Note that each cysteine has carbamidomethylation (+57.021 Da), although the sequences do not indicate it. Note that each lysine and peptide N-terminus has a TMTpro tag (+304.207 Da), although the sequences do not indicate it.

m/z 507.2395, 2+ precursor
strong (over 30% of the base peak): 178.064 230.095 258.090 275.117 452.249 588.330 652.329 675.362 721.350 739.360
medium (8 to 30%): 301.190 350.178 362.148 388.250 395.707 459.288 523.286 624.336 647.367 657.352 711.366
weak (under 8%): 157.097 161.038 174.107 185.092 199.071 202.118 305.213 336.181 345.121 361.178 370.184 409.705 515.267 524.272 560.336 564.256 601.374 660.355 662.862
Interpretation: not identified
Neutral mass: 1012.464 Da

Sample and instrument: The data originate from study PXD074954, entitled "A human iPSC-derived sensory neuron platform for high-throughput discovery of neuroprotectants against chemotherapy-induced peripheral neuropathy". Species sampled: Homo sapiens. The protease here was trypsin. The peptide ions were fragmented by HCD; the mass spectrometer was Orbitrap Ascend.